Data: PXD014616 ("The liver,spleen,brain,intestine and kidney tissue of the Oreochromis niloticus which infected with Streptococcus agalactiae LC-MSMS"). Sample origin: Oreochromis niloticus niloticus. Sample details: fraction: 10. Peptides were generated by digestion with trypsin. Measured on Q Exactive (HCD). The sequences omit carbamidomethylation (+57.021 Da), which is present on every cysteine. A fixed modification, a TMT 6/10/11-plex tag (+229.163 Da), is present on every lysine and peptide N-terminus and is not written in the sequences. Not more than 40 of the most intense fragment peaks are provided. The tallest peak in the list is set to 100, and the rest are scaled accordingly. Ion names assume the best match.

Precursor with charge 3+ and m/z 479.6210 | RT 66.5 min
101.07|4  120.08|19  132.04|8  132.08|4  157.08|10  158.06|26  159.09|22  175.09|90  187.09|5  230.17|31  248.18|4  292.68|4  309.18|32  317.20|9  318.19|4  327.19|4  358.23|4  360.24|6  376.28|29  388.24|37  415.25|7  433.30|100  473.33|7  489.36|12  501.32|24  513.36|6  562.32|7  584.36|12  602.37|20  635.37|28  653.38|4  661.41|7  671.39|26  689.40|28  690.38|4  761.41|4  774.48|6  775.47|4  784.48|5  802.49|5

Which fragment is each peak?
376.28: y1 +K
635.37: y3 +MQ
318.19: y3(2+)
388.24: b2 +TG
501.32: b3 +I
602.37: b4 +T
689.40: b5 +S
802.49: b6 +I
584.36: b4-H2O
671.39: b5-H2O
784.48: b6-H2O
360.24: a2
473.33: a3
661.41: a5
101.07: imm Q
230.17: cleaved tag

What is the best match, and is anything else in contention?
1. TGITSIMQK 0.99